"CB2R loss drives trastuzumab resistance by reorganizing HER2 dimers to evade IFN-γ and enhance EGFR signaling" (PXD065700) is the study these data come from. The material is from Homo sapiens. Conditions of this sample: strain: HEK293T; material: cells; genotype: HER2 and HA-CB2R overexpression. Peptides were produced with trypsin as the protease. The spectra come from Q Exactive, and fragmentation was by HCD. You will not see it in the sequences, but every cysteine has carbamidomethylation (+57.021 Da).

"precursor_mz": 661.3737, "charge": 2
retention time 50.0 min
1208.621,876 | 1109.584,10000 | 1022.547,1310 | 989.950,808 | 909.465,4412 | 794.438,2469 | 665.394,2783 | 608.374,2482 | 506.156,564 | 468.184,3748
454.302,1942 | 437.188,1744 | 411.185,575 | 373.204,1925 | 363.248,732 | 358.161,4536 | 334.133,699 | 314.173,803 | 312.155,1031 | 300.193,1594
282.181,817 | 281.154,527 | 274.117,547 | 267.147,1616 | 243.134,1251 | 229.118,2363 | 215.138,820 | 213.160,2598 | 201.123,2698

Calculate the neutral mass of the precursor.
Neutral mass = 2 × (m/z − 1.00728) = 1320.733 Da.

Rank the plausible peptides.
- LVSLDEGPGPPIK, probability 0.99

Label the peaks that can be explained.
m/z 201.123: int(SL)
m/z 213.160: b2
m/z 229.118: int(LD)
m/z 282.181: b3-18
m/z 300.193: b3
m/z 358.161: int(LDE)
m/z 454.302: y4
m/z 608.374: y6
m/z 665.394: y7
m/z 794.438: y8
m/z 909.465: y9
m/z 1022.547: y10
m/z 1109.584: y11

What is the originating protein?
Ubiquitin carboxyl-terminal hydrolase 9X (USP9X, Q93008), residues 2207 to 2219; it is shared, with other genes numbering 1.

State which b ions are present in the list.
b2 and b3.